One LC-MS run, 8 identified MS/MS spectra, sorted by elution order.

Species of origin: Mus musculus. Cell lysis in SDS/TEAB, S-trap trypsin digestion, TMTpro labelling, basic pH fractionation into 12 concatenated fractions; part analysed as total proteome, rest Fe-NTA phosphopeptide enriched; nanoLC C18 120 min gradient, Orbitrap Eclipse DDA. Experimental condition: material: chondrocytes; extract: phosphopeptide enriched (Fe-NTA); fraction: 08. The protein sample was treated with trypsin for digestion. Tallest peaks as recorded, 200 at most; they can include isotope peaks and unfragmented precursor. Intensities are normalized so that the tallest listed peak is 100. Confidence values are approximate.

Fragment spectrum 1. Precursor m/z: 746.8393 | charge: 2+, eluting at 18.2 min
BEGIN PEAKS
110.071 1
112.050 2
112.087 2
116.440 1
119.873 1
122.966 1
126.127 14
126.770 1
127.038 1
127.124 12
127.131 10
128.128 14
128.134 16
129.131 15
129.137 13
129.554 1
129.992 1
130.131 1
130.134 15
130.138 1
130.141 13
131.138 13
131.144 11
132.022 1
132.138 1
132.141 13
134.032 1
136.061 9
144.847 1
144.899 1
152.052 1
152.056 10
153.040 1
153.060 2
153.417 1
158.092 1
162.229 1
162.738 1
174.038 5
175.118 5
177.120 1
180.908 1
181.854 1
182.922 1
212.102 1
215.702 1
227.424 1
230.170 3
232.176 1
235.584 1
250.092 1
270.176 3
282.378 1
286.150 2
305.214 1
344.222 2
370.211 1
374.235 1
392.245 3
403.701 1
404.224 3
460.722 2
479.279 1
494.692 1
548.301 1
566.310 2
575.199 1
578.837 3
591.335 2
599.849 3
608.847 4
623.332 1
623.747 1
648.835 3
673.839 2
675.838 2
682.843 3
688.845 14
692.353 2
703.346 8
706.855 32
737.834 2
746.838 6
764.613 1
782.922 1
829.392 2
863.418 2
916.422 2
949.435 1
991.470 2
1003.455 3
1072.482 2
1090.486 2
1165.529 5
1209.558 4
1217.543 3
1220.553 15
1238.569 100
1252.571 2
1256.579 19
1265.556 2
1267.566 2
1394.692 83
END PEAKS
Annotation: y1 +R 175.118; y4 +TGA 404.224; y9 703.346; b1 +[TMTpro]-S 392.245; b2 +S 479.279; b3 +S 566.310; b4 +G 623.332; y1-NH3 158.092; y3-NH3 286.150; y11-H3PO4 829.392; y12-H3PO4 916.422; y13-H3PO4 1003.455; b3-H2O 548.301; b5-H3PO4 692.353; b8-H3PO4 863.418; b10-H3PO4 991.470; precursor-H2O²⁺ 737.834; precursor²⁺ 746.838; immonium R-NH3 112.087; intact tag 305.214; reporter 126.127; reporter 127.124; reporter 127.131; reporter 128.128; reporter 128.134; reporter 129.131; reporter 129.137; reporter 130.131; reporter 130.134; reporter 130.138; reporter 130.141; reporter 131.138; reporter 131.144; reporter 132.138; reporter 132.141
ID: [TMTpro]-SSSGS[Phospho]GGGGATGAR (prob. 90%)
Explained intensity: 36% | Backbone bonds with an ion: 7 of 13 | Taxon: Mus musculus

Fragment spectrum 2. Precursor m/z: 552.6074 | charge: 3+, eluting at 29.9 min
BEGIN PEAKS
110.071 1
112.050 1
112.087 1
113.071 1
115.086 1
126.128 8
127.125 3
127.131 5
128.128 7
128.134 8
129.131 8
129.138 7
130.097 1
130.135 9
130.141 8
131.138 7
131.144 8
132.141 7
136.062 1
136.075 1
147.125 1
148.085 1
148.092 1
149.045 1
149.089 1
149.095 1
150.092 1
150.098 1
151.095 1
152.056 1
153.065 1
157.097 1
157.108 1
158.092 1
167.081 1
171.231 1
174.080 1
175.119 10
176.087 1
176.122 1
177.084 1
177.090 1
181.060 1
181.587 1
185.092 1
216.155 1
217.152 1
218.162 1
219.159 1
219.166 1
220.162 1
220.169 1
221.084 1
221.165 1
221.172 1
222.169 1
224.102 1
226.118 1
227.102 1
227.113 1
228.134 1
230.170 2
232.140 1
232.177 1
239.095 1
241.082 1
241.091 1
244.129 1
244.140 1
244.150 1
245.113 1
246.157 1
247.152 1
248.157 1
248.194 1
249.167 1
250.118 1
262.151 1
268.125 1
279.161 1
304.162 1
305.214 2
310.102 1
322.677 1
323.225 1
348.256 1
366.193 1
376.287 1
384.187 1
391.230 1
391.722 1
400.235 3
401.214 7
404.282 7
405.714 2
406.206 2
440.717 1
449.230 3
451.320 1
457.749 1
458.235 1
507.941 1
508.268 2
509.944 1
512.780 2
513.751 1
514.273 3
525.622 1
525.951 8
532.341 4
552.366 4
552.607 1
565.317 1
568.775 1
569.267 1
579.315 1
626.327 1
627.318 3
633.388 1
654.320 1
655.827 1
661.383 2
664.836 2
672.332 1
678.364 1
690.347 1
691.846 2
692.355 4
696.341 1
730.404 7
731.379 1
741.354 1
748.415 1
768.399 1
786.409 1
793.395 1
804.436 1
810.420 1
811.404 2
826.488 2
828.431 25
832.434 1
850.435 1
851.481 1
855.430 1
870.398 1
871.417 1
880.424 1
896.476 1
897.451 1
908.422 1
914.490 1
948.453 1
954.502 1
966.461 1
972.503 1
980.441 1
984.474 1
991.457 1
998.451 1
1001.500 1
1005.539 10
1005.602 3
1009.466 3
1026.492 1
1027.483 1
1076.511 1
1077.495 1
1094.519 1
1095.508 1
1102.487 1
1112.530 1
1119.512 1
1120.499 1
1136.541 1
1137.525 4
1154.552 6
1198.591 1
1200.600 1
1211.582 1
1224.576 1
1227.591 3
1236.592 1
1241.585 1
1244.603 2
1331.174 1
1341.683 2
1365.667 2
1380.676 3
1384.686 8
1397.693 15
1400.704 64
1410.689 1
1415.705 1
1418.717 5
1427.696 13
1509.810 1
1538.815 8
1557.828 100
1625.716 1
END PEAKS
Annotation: y1 +R 175.119; y2 +E 304.162; y3 +P 401.214; y4²⁺ +R 279.161; y5²⁺ +S 322.677; y6 +S 731.379; y6²⁺ 366.193; y7 +P 828.431; b1 +[TMTpro]-V 404.282; b2 +Q 532.341; b3 +E 661.383; b10²⁺ 741.354; y1-H2O 157.108; y1-NH3 158.092; y3-NH3 384.187; y5-NH3 627.318; y7-H2O 810.420; y7-NH3 811.404; y7-H2O²⁺ 405.714; y7-NH3²⁺ 406.206; y8-H3PO4 897.451; y8-H3PO4²⁺ 449.230; y9-H3PO4 1026.492; y9-H3PO4²⁺ 513.751; y10-H3PO4 1154.552; b4-H3PO4 730.404; b6-H3PO4 914.490; b8-H3PO4²⁺ 579.315; b10-H3PO4²⁺ 692.355; a1 376.287; a3 633.388; precursor³⁺ 552.607; internal PSSRPE 654.320; immonium R-NH3 112.087; intact tag 305.214; reporter 126.128; reporter 127.125; reporter 127.131; reporter 128.128; reporter 128.134; reporter 129.131; reporter 129.138; reporter 130.135; reporter 130.141; reporter 131.138; reporter 131.144; reporter 132.141; y1 13C 176.122
ID: [TMTpro]-VQES[Phospho]PSSRPER (prob. 90%); alternatively [TMTpro]-VQESPS[Phospho]SRPER (prob. 5%)
Explained intensity: 36% | Backbone bonds with an ion: 10 of 10 | Taxon: Mus musculus

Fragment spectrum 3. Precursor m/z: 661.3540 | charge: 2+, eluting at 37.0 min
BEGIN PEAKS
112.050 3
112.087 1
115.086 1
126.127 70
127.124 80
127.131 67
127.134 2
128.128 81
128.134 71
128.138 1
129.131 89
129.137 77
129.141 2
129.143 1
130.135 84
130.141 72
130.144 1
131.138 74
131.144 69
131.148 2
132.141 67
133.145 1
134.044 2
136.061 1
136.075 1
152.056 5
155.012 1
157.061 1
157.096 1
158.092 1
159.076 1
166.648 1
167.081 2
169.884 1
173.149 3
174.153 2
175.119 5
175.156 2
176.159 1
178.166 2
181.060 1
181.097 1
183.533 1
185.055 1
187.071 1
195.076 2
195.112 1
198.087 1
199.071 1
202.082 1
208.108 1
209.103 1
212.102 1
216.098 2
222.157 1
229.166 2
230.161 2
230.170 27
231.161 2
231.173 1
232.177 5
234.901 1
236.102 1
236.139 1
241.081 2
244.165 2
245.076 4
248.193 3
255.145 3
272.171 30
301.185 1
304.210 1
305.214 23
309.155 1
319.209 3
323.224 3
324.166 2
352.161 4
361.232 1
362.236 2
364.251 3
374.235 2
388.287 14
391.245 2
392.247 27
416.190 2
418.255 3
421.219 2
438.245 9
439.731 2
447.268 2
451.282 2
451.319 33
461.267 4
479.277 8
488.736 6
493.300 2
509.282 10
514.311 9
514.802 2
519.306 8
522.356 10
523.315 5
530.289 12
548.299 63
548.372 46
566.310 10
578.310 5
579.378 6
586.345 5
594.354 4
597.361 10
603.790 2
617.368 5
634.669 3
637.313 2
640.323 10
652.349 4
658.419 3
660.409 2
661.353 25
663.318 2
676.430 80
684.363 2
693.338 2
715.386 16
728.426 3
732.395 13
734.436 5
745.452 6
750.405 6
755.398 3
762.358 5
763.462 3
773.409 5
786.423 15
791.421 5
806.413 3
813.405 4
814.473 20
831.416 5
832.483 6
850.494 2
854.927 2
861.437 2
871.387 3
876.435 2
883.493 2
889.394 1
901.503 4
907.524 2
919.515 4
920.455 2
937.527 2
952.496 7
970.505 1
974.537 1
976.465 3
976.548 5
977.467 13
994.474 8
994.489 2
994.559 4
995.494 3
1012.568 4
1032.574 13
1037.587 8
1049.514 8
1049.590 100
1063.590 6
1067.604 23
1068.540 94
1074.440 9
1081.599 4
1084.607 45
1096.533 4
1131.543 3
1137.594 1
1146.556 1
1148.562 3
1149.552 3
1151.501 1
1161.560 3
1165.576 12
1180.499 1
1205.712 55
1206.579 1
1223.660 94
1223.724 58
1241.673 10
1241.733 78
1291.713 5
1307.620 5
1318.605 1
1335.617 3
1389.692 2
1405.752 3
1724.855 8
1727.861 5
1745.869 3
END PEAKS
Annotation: y1 +K[TMTpro] 451.319; y2 +A 522.356; y3 +G 579.378; y4 +P 676.430; b1 +[TMTpro]-S 392.247; b2 +S 479.277; b6 871.387; y4-H2O 658.419; y5-H3PO4 745.452; y6-H3PO4 832.483; b2-H2O 461.267; b3-H3PO4 548.299; b6-H3PO4 773.409; a1 364.251; a2 451.282; precursor-H2O²⁺ 652.349; precursor²⁺ 661.353; intact tag 305.214; reporter 126.127; reporter 127.124; reporter 127.131; reporter 127.134; reporter 128.128; reporter 128.134; reporter 128.138; reporter 129.131; reporter 129.137; reporter 129.141; reporter 129.143; reporter 130.135; reporter 130.141; reporter 130.144; reporter 131.138; reporter 131.144; reporter 131.148; reporter 132.141; reporter 133.145
ID: [TMTpro]-SSS[Phospho]PGAK[TMTpro] (prob. 95%)
Explained intensity: 50% | Backbone bonds with an ion: 6 of 6 | Taxon: Mus musculus

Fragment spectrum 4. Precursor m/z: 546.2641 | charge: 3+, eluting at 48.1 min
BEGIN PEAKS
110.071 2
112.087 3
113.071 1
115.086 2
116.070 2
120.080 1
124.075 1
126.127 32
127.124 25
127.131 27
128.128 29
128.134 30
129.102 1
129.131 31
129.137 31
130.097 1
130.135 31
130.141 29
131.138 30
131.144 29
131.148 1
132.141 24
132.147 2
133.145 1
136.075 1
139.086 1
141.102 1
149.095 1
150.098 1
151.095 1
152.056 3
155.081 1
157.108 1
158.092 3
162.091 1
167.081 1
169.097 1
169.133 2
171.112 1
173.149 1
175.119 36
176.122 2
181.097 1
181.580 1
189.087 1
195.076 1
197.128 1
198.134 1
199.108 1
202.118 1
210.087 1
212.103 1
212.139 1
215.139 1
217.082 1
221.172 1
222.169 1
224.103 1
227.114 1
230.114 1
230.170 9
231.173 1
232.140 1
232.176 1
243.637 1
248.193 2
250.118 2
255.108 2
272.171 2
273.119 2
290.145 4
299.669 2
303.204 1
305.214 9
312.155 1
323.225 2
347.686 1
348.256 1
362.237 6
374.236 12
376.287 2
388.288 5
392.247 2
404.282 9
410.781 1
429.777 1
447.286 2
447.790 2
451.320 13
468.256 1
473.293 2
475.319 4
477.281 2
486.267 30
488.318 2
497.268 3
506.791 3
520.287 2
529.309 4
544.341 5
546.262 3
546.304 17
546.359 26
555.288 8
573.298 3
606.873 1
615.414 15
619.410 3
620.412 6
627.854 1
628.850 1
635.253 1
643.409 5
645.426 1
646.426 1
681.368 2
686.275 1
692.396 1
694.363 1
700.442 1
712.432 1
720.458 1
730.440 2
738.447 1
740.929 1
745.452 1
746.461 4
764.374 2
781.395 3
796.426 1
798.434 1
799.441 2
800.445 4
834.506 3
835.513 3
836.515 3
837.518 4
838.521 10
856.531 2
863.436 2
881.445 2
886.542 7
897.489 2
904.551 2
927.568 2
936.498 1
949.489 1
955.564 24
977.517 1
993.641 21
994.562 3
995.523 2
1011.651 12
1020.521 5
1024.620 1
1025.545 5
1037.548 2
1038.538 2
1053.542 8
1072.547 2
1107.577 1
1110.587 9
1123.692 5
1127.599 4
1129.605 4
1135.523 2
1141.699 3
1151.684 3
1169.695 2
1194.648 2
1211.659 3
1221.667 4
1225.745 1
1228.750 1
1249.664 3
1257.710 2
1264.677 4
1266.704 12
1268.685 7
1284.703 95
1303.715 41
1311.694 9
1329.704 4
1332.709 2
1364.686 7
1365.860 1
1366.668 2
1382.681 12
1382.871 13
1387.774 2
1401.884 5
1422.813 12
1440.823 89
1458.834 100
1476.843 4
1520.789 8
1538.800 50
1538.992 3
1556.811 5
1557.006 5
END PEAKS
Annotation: y1 +R 175.119; y2 +D 290.145; y4 +PV 486.267; y4²⁺ 243.637; b1 +[TMTpro]-V 404.282; b2 +A 475.319; y1-H2O 157.108; y1-NH3 158.092; y2-NH3 273.119; y4-H2O 468.256; y5-H3PO4 555.288; y5-H2O 635.253; y8-H3PO4 897.489; y10-H3PO4 1135.523; b3-H3PO4 544.341; b4-H3PO4 643.409; b5-H3PO4 730.440; b6-H3PO4 886.542; b7-H3PO4 1053.542; b9-H3PO4 1249.664; b10-H3PO4 1364.686; a1 376.287; precursor³⁺ 546.262; immonium R-NH3 112.087; intact tag 305.214; reporter 126.127; reporter 127.124; reporter 127.131; reporter 128.128; reporter 128.134; reporter 129.131; reporter 129.137; reporter 130.135; reporter 130.141; reporter 131.138; reporter 131.144; reporter 131.148; reporter 132.141; reporter 132.147; reporter 133.145; y1 13C 176.122
ID: [TMTpro]-VAS[Phospho]VSRS[Phospho]PVDR (prob. 95%)
Explained intensity: 37% | Backbone bonds with an ion: 5 of 10

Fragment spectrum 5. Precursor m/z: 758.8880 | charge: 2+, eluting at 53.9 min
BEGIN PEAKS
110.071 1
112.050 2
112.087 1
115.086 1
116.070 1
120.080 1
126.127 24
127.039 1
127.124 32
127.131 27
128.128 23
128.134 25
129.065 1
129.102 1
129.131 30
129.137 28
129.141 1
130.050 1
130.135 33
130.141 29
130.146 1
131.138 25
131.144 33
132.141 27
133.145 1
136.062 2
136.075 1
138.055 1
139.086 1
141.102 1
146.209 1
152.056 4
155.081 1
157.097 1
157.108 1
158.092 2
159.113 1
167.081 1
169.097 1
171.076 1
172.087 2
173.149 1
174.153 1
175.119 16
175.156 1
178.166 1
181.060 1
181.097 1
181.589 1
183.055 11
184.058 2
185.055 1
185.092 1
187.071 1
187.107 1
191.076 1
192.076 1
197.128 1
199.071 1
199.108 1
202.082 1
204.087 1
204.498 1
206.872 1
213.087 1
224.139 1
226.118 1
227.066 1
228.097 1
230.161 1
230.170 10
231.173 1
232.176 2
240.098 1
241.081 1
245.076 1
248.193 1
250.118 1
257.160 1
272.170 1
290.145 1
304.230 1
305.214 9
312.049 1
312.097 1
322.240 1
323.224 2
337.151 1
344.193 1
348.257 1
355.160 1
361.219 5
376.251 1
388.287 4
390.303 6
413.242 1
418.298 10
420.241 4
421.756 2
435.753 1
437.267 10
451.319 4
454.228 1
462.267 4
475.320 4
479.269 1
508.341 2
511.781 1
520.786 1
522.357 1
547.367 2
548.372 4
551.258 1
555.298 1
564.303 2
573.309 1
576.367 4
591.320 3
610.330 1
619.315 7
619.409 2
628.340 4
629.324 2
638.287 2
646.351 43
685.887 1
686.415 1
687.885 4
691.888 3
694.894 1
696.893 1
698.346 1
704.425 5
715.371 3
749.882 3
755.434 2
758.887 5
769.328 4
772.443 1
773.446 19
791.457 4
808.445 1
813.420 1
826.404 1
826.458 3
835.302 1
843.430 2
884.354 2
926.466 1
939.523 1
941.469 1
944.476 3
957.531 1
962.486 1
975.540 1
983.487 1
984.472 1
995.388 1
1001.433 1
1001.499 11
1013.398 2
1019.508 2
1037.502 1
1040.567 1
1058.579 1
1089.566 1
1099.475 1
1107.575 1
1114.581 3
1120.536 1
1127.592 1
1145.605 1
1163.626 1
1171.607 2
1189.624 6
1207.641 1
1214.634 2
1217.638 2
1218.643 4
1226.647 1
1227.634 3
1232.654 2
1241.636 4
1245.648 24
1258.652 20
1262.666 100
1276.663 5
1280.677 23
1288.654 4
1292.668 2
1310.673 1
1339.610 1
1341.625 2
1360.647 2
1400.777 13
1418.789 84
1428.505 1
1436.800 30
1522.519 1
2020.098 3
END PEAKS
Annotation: y1 +R 175.119; y3 +SV 361.219; y4 +T 462.267; y6 +PS 646.351; y10 1099.475; b1 +[TMTpro]-L 418.298; b2 +G 475.320; b3 +T 576.367; b4 +Q 704.425; y1-H2O 157.108; y1-NH3 158.092; y2-NH3 257.160; y3-NH3 344.193; y6-H2O 628.340; y6-NH3 629.324; y7-H3PO4 715.371; y8-H3PO4 843.430; y9-H3PO4 944.476; y10-H3PO4 1001.499; b4-H2O 686.415; b5-H3PO4 773.446; b7-H3PO4 957.531; b7-H2O 1037.502; b8-H3PO4 1058.579; b9-H3PO4 1145.605; a1 390.303; a3 548.372; precursor-H2O²⁺ 749.882; precursor²⁺ 758.887; immonium R-NH3 112.087; intact tag 305.214; reporter 126.127; reporter 127.124; reporter 127.131; reporter 128.128; reporter 128.134; reporter 129.131; reporter 129.137; reporter 129.141; reporter 130.135; reporter 130.141; reporter 130.146; reporter 131.138; reporter 131.144; reporter 132.141; reporter 133.145
ID: [TMTpro]-LGTQS[Phospho]PSTSVR (prob. 99%)
Explained intensity: 49% | Backbone bonds with an ion: 8 of 10 | Taxon: Mus musculus

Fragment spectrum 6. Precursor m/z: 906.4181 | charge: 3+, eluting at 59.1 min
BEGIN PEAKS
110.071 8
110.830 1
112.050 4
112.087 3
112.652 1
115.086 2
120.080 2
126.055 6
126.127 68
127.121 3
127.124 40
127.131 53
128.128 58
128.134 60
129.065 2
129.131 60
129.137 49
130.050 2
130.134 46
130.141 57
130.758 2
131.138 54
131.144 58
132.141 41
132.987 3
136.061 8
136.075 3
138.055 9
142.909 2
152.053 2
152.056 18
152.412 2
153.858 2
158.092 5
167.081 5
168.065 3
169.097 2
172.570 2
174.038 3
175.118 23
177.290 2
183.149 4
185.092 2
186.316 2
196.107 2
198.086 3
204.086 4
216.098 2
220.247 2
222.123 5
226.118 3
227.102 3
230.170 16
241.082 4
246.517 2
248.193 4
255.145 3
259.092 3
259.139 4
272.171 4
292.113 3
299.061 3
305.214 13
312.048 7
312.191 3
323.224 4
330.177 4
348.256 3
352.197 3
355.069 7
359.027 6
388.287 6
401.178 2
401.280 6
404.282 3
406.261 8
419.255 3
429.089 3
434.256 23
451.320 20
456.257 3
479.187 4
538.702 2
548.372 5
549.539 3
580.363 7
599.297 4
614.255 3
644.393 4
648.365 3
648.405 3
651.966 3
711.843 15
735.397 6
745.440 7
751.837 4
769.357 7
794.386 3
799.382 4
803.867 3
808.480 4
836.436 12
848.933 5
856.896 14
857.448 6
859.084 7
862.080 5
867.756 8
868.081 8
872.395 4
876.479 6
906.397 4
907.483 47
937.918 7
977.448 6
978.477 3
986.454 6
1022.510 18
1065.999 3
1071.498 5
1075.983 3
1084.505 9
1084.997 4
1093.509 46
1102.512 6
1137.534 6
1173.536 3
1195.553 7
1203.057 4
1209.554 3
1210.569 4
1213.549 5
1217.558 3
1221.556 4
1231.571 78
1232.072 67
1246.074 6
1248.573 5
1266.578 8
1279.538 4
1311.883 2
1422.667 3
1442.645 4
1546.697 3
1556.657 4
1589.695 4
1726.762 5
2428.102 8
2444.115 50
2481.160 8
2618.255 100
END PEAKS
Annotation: y1 +R 175.118; y6 648.365; y7 +S 735.397; y10 +DTA 1022.510; y11 +D 1137.534; y12 +E 1266.578; y13 +R 1422.667; y13²⁺ 711.843; y14²⁺ +D 769.357; b1 +[TMTpro]-E 434.256; b3 +PL 644.393; b4 +T 745.440; b5 +M 876.479; y1-NH3 158.092; y2-NH3 259.139; y3-NH3 330.177; y12-H2O 1248.573; y15-H3PO4²⁺ 803.867; y16-H3PO4²⁺ 872.395; y17-H3PO4²⁺ 937.918; y20-H3PO4²⁺ 1093.509; b8-H3PO4²⁺ 599.297; b11-H3PO4²⁺ 799.382; b12-H3PO4²⁺ 856.896; b15-H3PO4²⁺ 986.454; a1 406.261; internal PLT 312.191; internal DRE 401.178; immonium H 110.071; immonium R-NH3 112.087; intact tag 305.214; reporter 126.127; reporter 127.121; reporter 127.124; reporter 127.131; reporter 128.128; reporter 128.134; reporter 129.131; reporter 129.137; reporter 130.134; reporter 130.141; reporter 131.138; reporter 131.144; reporter 132.141
ID: [TMTpro]-EPLTMHS[Phospho]DREDDTASISTATR (prob. 99%)
Explained intensity: 54% | Backbone bonds with an ion: 12 of 20 | Taxon: Mus musculus

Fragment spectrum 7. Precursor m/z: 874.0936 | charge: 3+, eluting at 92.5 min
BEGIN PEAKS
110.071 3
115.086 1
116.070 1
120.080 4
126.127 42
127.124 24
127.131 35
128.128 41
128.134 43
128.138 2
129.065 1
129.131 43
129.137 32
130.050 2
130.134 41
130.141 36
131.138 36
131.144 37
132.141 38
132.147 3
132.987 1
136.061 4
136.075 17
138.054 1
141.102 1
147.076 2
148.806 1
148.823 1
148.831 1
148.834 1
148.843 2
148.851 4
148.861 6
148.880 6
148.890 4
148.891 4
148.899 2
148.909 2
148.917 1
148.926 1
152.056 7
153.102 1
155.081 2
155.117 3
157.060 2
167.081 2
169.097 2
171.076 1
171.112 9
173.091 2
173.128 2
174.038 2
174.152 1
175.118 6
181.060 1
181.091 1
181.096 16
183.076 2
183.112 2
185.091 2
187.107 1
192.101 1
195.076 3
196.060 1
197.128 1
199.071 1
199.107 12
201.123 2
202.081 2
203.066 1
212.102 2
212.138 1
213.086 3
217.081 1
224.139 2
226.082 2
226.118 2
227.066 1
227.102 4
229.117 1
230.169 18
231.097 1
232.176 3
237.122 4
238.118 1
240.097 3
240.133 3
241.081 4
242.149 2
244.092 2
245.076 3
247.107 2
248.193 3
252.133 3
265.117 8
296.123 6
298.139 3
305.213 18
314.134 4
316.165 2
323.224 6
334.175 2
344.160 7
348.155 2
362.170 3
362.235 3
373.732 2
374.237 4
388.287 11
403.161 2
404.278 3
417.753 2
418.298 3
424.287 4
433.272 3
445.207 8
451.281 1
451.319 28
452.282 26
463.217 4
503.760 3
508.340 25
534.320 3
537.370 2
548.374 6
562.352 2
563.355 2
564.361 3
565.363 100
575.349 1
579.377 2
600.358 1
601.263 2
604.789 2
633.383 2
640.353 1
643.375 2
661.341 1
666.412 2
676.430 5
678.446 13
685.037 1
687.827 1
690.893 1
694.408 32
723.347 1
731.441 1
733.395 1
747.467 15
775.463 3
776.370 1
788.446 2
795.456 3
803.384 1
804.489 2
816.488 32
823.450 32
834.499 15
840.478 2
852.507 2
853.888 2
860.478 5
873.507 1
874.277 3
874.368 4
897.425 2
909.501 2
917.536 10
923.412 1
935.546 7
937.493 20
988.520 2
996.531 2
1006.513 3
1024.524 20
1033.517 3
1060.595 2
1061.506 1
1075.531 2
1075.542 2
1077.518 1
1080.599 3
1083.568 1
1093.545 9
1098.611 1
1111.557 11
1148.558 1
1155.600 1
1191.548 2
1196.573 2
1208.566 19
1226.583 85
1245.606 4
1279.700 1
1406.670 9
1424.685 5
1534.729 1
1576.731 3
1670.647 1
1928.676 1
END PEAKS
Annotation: y1 +K[TMTpro] 451.319; y2 +G 508.340; y4 +LG 678.446; y7 +TSS[Phospho] 1033.517; b1 +[TMTpro]-F 452.282; b2 +L 565.363; b3 +E 694.408; b4 +E 823.450; b5 +N 937.493; b6 +S 1024.524; b7 +S 1111.557; b8 +D 1226.583; b10 +PT 1424.685; y5-H3PO4 747.467; y5-H3PO4²⁺ 374.237; y6-H3PO4 834.499; y6-H3PO4²⁺ 417.753; y7-H3PO4 935.546; y8-H3PO4 1098.611; b6-H2O 1006.513; b7-H2O 1093.545; b8-H2O 1208.566; b10-H2O 1406.670; a1 424.287; a2 537.370; a3 666.412; a4 795.456; a5 909.501; a6 996.531; a7 1083.568; internal LG 171.112; internal PT-H2O 181.096; internal DP-CO 185.091; internal PT 199.107; internal NS 202.081; internal SD 203.066; internal DP 213.086; internal EN-H2O 226.082; internal TY-CO 237.122; internal EN 244.092; internal TY-H2O 247.107; internal TY 265.117; internal DPT-H2O 296.123; internal DPT 314.134; internal PTY-H2O 344.160; internal PTY 362.170; internal PTYT 463.217; immonium F 120.080; immonium Y 136.075; intact tag 305.213; reporter 126.127; reporter 127.124; reporter 127.131; reporter 128.128; reporter 128.134; reporter 128.138; reporter 129.131; reporter 129.137; reporter 130.134; reporter 130.141; reporter 131.138; reporter 131.144; reporter 132.141; reporter 132.147
ID: [TMTpro]-FLEENSSDPTYTSS[Phospho]LGGK[TMTpro] (prob. 90%)
Explained intensity: 75% | Backbone bonds with an ion: 13 of 17 | Taxon: Mus musculus

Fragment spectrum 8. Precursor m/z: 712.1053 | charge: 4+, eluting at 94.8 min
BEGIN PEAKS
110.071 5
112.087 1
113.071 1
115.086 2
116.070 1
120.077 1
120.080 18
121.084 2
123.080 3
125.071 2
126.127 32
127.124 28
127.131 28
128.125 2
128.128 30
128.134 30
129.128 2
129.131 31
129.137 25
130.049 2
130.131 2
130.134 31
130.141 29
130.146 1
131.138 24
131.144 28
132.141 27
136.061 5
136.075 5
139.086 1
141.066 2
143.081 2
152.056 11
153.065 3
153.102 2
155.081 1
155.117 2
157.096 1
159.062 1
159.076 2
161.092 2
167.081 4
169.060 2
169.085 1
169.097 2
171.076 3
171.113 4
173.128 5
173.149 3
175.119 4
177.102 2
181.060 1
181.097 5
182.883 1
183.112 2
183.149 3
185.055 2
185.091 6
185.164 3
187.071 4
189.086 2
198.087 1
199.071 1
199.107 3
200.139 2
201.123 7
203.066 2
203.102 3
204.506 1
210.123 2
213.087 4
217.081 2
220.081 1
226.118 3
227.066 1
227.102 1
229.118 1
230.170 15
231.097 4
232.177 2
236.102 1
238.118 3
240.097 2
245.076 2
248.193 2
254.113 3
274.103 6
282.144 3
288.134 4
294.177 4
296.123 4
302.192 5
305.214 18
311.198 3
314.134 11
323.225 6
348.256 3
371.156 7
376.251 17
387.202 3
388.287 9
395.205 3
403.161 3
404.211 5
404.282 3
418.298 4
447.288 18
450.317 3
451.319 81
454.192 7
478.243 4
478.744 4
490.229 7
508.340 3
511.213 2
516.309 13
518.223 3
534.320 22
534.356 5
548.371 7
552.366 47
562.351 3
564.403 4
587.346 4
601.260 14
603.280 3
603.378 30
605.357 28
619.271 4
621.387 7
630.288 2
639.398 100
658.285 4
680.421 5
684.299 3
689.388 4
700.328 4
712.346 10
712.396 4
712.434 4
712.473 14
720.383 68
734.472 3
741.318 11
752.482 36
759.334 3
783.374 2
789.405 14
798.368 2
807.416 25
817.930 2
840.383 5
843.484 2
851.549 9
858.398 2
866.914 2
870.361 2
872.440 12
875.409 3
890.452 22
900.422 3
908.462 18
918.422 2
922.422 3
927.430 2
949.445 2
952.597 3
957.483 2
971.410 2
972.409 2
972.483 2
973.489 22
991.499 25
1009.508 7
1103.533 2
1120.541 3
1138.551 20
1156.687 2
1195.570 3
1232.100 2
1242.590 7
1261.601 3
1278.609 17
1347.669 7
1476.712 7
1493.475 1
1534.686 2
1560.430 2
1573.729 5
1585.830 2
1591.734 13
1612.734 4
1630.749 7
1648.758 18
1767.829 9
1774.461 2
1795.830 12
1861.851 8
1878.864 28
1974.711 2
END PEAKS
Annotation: y1 +K[TMTpro] 451.319; y2 +T 552.366; y3 +S 639.398; y4 +L 752.482; y5 +V 851.549; y6 +T 952.597; y8 +GF 1156.687; b1 +[TMTpro]-A 376.251; b2 +A 447.288; b3 +S 534.320; b4 +A 605.357; b5 +D 720.383; b6 +S 807.416; b7 +T 908.462; b8 +T 1009.508; b9 +E 1138.551; b10 +G 1195.570; y2-H2O 534.356; y3-H2O 621.387; y3-H2O²⁺ 311.198; y4-H2O 734.472; b3-H2O 516.309; b4-H2O 587.346; b6-H2O 789.405; b7-H2O 890.452; b8-H2O 991.499; b9-H2O 1120.541; b11-H3PO4 1278.609; b13-H3PO4 1476.712; b14-H3PO4 1591.734; b15-H3PO4 1648.758; b16-H3PO4 1795.830; a1 348.256; internal AS-H2O 141.066; internal AS 159.076; internal ST-CO 161.092; internal ST-H2O 171.076; internal PT-CO 171.113; internal TV-CO 173.128; internal PT-H2O 181.097; internal TV-H2O 183.112; internal DS-H2O 185.055; internal TT-H2O 185.091; internal AD 187.071; internal ST 189.086; internal TD-H2O 199.071; internal PT 199.107; internal TV 201.123; internal DS 203.066; internal TT 203.102; internal TE-H2O 213.087; internal TD 217.081; internal TE 231.097; internal SAD 274.103; internal PTD-H2O 296.123; internal PTD 314.134; internal PTDG 371.156; internal PTDGF 518.223; internal PTDGFT 619.271; immonium F 120.080; intact tag 305.214; reporter 126.127; reporter 127.124; reporter 127.131; reporter 128.125; reporter 128.128; reporter 128.134; reporter 129.128; reporter 129.131; reporter 129.137; reporter 130.131; reporter 130.134; reporter 130.141; reporter 130.146; reporter 131.138; reporter 131.144; reporter 132.141; immonium F 13C 121.084
ID: [TMTpro]-AASADSTTEGT[Phospho]PTDGFTVLSTK[TMTpro] (prob. 90%); alternatively [TMTpro]-AASADSTTEGTPT[Phospho]DGFTVLSTK[TMTpro] (prob. 10%)
Explained intensity: 70% | Backbone bonds with an ion: 17 of 21 | Taxon: Mus musculus